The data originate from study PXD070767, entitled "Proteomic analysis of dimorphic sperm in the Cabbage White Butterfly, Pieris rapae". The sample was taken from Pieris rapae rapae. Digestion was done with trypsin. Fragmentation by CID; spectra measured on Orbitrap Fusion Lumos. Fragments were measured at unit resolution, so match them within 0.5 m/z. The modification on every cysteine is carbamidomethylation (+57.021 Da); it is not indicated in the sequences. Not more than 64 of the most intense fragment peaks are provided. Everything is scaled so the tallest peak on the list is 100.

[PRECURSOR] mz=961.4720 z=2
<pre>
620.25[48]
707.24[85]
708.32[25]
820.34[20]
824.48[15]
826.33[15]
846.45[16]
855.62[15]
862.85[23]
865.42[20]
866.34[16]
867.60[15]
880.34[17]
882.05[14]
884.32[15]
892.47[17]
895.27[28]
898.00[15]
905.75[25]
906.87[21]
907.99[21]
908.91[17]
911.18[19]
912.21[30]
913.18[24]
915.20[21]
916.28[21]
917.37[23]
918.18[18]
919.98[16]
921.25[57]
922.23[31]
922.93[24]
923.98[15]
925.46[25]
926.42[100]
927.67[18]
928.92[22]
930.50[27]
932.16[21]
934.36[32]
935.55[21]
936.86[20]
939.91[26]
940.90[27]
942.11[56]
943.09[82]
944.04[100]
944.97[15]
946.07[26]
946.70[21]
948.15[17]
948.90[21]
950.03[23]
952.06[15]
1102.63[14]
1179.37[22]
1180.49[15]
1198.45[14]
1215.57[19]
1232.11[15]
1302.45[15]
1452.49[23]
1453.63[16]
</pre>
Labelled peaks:
620.25 y5
707.24 y6
820.34 y7
921.25 y8
1452.49 y13
1215.57 b11
1302.45 b12
1198.45 b11-NH3
708.32 y6 M+1
922.23 y8 M+1
1453.63 y13 M+1
Top hit: ENLIDDTSLTLSPDNFK
Match confidence: 90%
Chemical formula: C83H132N20O32 | Calculated mass: 1920.9317 Da | Matched intensity: 21% | Bond coverage: 5 of 16 | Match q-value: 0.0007 | Order not shown by the fragments: E1-I4, D5-L9, P13-K17